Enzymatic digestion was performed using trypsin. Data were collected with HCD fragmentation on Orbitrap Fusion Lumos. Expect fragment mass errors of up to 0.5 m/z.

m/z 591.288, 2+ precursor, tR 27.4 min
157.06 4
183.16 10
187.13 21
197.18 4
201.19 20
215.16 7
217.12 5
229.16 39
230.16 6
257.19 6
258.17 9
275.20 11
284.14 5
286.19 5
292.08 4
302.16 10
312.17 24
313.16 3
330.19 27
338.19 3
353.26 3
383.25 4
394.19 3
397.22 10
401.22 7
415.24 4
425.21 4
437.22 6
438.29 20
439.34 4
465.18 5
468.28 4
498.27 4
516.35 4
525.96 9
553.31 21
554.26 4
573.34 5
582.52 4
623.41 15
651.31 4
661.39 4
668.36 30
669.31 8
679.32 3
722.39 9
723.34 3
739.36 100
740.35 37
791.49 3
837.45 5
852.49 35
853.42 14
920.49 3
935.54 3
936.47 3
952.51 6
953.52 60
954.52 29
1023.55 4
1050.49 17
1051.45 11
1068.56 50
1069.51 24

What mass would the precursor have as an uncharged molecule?
1180.561 Da. Working: subtract the proton mass 1.00728 from the m/z, then multiply by 2.

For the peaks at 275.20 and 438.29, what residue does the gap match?
Spacing 163.09 -> tyrosine (Y), residue mass 163.06.

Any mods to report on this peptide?
None.

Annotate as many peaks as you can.
275.20  y2 +QK
438.29  y3 +Y
553.31  y4 +D
668.36  y5 +D
739.36  y6 +A
852.49  y7 +L
953.52  y8 +T
1068.56  y9 +D
229.16  b2 +ID
330.19  b3 +T
257.19  y2-H2O
258.17  y2-NH3
651.31  y5-NH3
722.39  y6-NH3
935.54  y8-H2O
1050.49  y9-H2O
525.96  y9-H2O^2+
312.17  b3-H2O
425.21  b4-H2O
201.19  a2
302.16  a3
415.24  a4
439.34  y3 M+1
554.26  y4 M+1
669.31  y5 M+1
723.34  y6-NH3 M+1
740.35  y6 M+1
853.42  y7 M+1
954.52  y8 M+1
1051.45  y9-H2O M+1
1069.51  y9 M+1

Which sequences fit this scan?
IDTLADDYQK
Confidence in the match: firm